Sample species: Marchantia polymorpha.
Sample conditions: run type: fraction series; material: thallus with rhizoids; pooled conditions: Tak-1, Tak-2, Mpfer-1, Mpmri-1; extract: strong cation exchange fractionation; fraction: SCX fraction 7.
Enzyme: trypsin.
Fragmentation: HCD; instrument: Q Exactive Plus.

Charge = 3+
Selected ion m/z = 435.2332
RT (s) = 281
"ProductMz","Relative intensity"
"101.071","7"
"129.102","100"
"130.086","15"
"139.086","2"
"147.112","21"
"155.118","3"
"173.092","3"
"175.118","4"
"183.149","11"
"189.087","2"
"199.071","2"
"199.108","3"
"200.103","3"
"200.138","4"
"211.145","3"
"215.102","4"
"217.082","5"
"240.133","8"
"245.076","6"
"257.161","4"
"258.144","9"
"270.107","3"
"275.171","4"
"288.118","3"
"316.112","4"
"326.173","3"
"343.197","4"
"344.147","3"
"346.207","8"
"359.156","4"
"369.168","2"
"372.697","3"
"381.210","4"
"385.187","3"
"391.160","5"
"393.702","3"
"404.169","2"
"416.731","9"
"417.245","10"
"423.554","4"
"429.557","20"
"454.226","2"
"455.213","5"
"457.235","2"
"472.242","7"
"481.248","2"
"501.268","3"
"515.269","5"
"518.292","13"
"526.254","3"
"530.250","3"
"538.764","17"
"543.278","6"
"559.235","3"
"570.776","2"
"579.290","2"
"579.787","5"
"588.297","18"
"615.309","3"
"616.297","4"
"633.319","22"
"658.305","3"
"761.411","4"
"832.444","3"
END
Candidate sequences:
- KVDEAKDTAAQK (99%)
Modified residues: none
Molecular formula: C54H94N16O21
Precursor error: -0.1 ppm
Explained intensity: 89%
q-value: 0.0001
Protein: Uncharacterized protein (Mp_5g23710, A0AAF6BLK4)
Protein positions: 90-101
Organism: Marchantia polymorpha
Precursor neutral mass: 1302.678 Da
Residues the ladder does not order: none
Assignments:
ion	m/z
y(1)	147.112
y(2)	275.171
y(3)	346.207
y(4)	417.245
y(5)	518.292
y(6)	633.319
y(7)	761.411
y(7)^2+	381.210
y(8)	832.444
y(8)^2+	416.731
y(9)^2+	481.248
y(10)^2+	538.764
y(11)^2+	588.297
b(3)	343.197
b(4)	472.242
b(5)	543.278
b(7)^2+	393.702
b(10)^2+	515.269
b(11)^2+	579.290
y(1)-H2O	129.102
y(1)-NH3	130.086
y(2)-H2O	257.161
y(2)-NH3	258.144
y(5)-NH3	501.268
y(6)-H2O	615.309
y(6)-NH3	616.297
y(7)-NH3^2+	372.697
y(10)-NH3^2+	530.250
y(11)-NH3^2+	579.787
b(2)-NH3	211.145
b(3)-NH3	326.173
b(4)-H2O	454.226
b(4)-NH3	455.213
b(5)-NH3	526.254
b(7)-NH3^2+	385.187
b(11)-NH3^2+	570.776
precursor-NH3^3+	429.557
internal TA	173.092
internal DT-CO	189.087
internal DT-H2O	199.071
internal AQ	200.103
internal AK	200.138
internal VD	215.102
internal DT	217.082
internal DE	245.076
internal DTA-H2O	270.107
internal DTA	288.118
internal DEA	316.112
internal VDE	344.147
internal DTAA	359.156
Q immonium	101.071